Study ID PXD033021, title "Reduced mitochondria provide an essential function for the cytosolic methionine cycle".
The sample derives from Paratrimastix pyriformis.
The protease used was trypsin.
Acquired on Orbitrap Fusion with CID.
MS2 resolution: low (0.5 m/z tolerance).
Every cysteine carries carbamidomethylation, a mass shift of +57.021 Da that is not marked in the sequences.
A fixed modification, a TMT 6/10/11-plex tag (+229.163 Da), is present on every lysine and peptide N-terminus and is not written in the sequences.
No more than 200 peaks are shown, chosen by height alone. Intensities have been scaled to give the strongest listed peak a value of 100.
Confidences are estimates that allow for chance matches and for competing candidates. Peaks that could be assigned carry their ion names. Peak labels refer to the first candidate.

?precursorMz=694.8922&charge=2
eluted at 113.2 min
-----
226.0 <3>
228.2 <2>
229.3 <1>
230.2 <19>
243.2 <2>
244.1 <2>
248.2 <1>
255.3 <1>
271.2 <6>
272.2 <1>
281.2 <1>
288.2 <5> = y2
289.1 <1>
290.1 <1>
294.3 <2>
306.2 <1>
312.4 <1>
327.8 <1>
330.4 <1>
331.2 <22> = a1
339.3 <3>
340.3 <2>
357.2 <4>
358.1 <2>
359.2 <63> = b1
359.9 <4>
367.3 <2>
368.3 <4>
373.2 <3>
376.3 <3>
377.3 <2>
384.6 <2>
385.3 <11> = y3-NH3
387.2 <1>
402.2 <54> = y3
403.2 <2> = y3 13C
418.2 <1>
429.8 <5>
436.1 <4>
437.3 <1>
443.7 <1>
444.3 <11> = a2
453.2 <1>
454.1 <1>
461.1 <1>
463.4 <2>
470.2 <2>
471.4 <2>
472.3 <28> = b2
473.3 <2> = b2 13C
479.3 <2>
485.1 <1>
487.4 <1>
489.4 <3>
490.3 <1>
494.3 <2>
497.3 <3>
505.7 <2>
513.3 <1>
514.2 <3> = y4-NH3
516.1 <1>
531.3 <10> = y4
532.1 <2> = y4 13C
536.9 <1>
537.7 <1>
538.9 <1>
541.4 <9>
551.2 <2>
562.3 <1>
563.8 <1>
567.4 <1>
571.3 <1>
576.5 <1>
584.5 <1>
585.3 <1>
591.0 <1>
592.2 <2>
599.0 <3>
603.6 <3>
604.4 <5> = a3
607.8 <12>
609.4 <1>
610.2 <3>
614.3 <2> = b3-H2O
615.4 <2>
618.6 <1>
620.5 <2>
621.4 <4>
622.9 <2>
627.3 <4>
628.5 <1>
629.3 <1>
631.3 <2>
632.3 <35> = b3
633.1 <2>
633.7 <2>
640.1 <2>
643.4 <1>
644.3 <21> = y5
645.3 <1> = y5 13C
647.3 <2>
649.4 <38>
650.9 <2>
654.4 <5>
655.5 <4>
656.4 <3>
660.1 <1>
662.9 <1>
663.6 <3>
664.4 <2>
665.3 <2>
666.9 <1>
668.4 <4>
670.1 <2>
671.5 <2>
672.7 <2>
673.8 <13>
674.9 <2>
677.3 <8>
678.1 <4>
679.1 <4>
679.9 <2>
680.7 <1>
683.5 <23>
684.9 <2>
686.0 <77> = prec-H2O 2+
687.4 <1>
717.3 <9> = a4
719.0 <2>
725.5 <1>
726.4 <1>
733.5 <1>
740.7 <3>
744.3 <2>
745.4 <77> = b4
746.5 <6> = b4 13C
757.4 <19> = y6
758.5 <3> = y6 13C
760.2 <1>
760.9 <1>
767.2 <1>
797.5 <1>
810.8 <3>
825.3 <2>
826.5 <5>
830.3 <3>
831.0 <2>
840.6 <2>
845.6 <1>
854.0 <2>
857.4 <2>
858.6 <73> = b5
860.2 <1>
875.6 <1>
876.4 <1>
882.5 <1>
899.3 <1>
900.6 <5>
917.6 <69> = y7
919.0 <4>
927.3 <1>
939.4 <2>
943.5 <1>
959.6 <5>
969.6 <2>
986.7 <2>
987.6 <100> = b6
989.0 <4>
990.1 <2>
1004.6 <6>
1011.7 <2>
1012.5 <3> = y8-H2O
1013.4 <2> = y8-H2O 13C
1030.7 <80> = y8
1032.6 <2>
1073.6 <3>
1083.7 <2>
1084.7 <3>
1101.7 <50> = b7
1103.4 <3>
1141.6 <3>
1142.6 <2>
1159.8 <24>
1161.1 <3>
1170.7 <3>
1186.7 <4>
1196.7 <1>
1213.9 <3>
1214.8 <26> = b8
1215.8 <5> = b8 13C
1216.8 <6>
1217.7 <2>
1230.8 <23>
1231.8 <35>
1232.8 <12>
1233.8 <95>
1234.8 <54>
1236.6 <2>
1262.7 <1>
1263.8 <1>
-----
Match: EICLLENLR
How sure: secure
Other candidates: none in contention
Modified residues: only the fixed ones
Chemical formula: C57[13C]4H106N15[15N]O18S
Monoisotopic mass: 1387.7696 Da
Precursor error: +0.2 ppm
Share of listed intensity explained: 56%
Bonds covered: 8 of 8
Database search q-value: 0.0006
From protein: Phosphoglycerate kinase (PGK, A0SNX2)
Species: Paratrimastix pyriformis
Peptide ends: one end was not made by the enzyme
Order taken from the database: none